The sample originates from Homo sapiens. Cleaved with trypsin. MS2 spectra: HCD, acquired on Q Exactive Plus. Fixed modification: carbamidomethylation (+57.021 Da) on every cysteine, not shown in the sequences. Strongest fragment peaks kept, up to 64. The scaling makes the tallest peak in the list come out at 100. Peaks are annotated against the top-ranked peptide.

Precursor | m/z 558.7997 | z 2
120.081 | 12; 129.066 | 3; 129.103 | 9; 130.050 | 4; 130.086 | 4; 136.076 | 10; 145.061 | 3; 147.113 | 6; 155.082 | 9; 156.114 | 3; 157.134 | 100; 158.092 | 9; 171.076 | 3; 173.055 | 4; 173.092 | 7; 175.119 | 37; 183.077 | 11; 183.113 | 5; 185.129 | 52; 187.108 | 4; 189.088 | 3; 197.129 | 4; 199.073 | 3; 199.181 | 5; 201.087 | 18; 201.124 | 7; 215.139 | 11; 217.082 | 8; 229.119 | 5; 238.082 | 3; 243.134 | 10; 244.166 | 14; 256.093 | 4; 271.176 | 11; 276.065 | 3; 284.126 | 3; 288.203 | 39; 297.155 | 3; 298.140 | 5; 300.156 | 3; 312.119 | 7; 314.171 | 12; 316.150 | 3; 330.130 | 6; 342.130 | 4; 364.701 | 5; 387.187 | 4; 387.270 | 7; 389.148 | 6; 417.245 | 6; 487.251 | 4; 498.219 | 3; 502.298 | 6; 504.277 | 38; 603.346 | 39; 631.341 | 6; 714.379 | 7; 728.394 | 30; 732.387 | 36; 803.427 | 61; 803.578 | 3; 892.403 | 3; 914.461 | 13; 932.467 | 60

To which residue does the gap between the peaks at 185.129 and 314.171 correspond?
Delta = 129.042; match: glutamate (E) (residue mass 129.043).

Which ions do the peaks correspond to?
175.119 [y1], 288.203 [y2], 417.245 [y3], 504.277 [y4], 603.346 [y5], 732.387 [y6], 803.427 [y7], 932.467 [y8], 185.129 [b2], 314.171 [b3], 158.092 [y1-NH3], 271.176 [y2-NH3], 487.251 [y4-NH3], 714.379 [y6-H2O], 914.461 [y8-H2O], 157.134 [a2], 173.092 [int(EA-CO)], 183.077 [int(EA-H2O)], 187.108 [int(VS)], 189.088 [int(SE-CO)], 199.073 [int(SE-H2O)], 201.087 [int(EA)], 201.124 [int(EV-CO)], 215.139 [int(LE-CO)], 217.082 [int(SE)], 229.119 [int(EV)], 243.134 [int(LE)], 298.140 [int(EVS-H2O)], 300.156 [int(AEV)], 312.119 [int(EAE-H2O)], 316.150 [int(EVS)], 330.130 [int(EAE)], 387.187 [int(AEVS)]

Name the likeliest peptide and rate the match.
ALEAEVSELR
Confidence: confident